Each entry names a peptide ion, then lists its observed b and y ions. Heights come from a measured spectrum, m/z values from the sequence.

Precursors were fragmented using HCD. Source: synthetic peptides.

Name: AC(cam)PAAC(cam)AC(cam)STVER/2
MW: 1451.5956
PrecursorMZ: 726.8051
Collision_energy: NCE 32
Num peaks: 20
175.119 6 y_1
232.075 30 b_2
304.162 4 y_2
329.128 6 b_3
400.165 12 b_4
403.230 1 y_3
471.202 7 b_5
491.708 3 y_8^2
504.278 3 y_4
527.226 1 y_9^2
591.310 8 y_5
611.271 84 y_11^2
631.233 4 b_6
691.286 3 y_12^2
751.340 21 y_6
822.377 30 y_7
982.408 44 y_8
1053.445 57 y_9
1124.482 27 y_10
1221.535 100 y_11

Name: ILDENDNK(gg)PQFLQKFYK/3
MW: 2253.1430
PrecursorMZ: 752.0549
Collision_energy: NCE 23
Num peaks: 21
147.113 2 y_1
227.175 15 b_2
342.202 5 b_3
457.245 1 y_3
471.245 2 b_4
599.835 9 y_9^2
700.315 2 b_6
713.398 2 y_5
720.904 2 y_10^2
777.925 6 y_11^2
826.482 3 y_6
835.438 6 y_12^2
892.460 14 y_13^2
956.981 12 y_14^2
972.994 1 b_15^2
973.551 2 y_7
1014.495 100 y_15^2
1054.526 3 b_16^2
1056.496 3 b_8
1071.037 23 y_16^2
1198.662 5 y_9

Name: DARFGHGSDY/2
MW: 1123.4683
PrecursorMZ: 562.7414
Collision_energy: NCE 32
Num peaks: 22
182.081 14 y_1
187.071 3 b_2
297.108 17 y_2
342.664 37 b_6^2
343.172 16 b_3
371.175 40 b_7^2
384.140 2 y_3
414.691 54 b_8^2
441.162 2 y_4
469.709 1 y_8^2
472.204 100 b_9^2
490.241 4 b_4
505.228 18 y_9^2
547.262 15 b_5
578.221 4 y_5
635.242 2 y_6
684.321 22 b_6
741.343 7 b_7
782.310 2 y_7
828.375 3 b_8
938.411 1 y_8
943.402 5 b_9

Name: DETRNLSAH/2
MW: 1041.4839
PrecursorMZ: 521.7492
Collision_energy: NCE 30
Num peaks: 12
156.077 100 y_1
227.114 16 y_2
245.077 4 b_2
314.146 7 y_3
399.714 22 y_7^2
427.230 2 y_4
464.236 15 y_8^2
502.226 2 b_4
616.269 2 b_5
729.353 6 b_6
816.385 15 b_7
887.422 66 b_8